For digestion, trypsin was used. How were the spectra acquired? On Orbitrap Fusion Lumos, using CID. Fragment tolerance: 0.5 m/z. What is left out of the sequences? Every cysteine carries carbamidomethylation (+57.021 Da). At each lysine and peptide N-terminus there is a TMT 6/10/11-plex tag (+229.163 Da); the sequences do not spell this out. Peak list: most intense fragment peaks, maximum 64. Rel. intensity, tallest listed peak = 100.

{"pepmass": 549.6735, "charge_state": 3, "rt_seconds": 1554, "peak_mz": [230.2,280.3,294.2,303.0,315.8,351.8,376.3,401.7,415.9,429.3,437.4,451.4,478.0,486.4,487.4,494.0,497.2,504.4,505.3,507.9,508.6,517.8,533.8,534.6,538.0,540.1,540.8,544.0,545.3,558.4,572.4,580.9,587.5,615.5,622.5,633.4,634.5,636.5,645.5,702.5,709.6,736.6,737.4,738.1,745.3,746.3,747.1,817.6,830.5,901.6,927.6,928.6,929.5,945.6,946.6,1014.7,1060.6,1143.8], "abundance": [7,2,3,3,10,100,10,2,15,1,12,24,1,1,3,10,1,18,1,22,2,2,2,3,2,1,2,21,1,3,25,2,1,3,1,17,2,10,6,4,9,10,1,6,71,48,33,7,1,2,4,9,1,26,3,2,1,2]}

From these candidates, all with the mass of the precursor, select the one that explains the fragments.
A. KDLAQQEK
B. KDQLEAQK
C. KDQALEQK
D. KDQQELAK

Option C, KDQALEQK.

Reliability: confident, 99%
Assigned peaks: 294.2 b1²⁺, 351.8 b2²⁺, 376.3 y1, 415.9 b3²⁺, 451.4 b4²⁺, 487.4 y2-NH3, 504.4 y2, 505.3 y2 M+1, 507.9 b5²⁺, 544.0 precursor-H2O³⁺, 572.4 b6²⁺, 587.5 b1, 615.5 y3-H2O, 633.4 y3, 634.5 y3 M+1, 636.5 b7²⁺, 702.5 b2, 817.6 y5, 901.6 b4, 927.6 y6-H2O, 928.6 y6-NH3, 929.5 y6-NH3 M+1, 945.6 y6, 946.6 y6 M+1, 1014.7 b5, 1143.8 b6